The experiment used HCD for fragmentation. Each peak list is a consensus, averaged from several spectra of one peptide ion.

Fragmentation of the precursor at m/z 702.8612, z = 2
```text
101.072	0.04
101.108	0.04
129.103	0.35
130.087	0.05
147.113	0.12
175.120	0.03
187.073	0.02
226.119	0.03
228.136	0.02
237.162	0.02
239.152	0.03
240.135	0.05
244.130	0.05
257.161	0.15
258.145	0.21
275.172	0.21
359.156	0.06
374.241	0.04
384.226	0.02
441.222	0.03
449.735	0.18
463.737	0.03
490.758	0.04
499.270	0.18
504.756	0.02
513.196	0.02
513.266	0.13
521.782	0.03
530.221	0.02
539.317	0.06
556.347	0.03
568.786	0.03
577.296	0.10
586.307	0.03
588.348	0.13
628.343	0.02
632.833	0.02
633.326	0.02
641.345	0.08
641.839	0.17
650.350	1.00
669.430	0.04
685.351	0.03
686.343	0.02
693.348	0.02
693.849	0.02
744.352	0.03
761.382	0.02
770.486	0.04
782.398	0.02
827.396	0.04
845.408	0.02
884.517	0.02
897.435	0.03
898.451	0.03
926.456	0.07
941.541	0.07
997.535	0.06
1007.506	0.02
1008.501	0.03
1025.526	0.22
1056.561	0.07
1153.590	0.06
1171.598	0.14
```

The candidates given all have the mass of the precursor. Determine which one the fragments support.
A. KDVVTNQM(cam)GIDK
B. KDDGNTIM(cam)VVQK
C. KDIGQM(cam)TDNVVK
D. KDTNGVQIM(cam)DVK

Final answer: B, KDDGNTIM(cam)VVQK.

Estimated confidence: very strong
Labelled peaks: immonium Q (101.072), a(1)+ (101.108), y(1)-H2O+ (129.103), y(1)-NH3+ (130.087), y(1)+ (147.113), b(2)-H2O+ (226.119), b(2)+ (244.130), y(2)-H2O+ (257.161), y(2)-NH3+ (258.145), y(2)+ (275.172), b(3)+ (359.156), y(3)+ (374.241), b(5)-NH3+ (513.196), b(5)+ (530.221), b(7)+ (744.352)